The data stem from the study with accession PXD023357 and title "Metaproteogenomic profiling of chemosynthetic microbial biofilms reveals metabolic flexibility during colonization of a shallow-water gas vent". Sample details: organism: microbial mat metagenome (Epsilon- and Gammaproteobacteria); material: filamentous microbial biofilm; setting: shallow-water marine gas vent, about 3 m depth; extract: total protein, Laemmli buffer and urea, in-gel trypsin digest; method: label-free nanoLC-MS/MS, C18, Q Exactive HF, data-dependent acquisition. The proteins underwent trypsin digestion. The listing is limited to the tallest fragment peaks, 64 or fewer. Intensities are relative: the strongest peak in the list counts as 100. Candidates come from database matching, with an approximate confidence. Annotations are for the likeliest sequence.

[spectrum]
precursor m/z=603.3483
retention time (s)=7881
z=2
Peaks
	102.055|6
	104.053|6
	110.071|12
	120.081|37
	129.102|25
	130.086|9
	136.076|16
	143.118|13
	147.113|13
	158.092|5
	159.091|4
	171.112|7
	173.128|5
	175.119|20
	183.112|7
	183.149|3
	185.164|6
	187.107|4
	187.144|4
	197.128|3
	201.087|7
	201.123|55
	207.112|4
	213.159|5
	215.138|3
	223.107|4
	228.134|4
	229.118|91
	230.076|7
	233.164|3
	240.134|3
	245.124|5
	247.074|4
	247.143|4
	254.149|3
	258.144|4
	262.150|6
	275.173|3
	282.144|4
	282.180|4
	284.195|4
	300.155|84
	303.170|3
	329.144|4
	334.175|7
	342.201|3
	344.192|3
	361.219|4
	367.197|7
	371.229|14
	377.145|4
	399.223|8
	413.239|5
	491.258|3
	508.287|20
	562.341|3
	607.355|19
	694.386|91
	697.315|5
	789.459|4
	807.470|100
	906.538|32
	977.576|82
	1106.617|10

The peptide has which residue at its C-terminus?
R, that is, arginine.

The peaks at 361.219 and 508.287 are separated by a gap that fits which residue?
Here the gap is 147.068, a match for phenylalanine (F) with its residue mass of 147.068.

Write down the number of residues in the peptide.
11 residues.

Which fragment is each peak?
- 175.12: y1 +R
- 262.15: y2 +S
- 361.22: y3 +V
- 508.29: y4 +F
- 607.36: y5 +V
- 694.39: y6 +S
- 807.47: y7 +I
- 906.54: y8 +V
- 977.58: y9 +A
- 1106.62: y10 +E
- 229.12: b2 +VE
- 300.16: b3 +A
- 399.22: b4 +V
- 158.09: y1-17
- 245.12: y2-17
- 344.19: y3-17
- 491.26: y4-17
- 789.46: y7-18
- 282.14: b3-18
- 201.12: a2
- 371.23: a4
- 143.12: internal AV-28
- 171.11: internal AV
- 185.16: internal VI-28
- 187.11: internal SV
- 201.09: internal EA
- 213.16: internal VI
- 247.14: internal VF
- 284.20: internal AVI
- 334.18: internal SVF
- 413.24: internal EAVI
- 102.06: imm E
- 120.08: imm F

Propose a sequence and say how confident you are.
1) VEAVISVFVSR, 0.99

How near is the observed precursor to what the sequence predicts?
The m/z should be 603.3481 in theory, so the error is +0.4 ppm.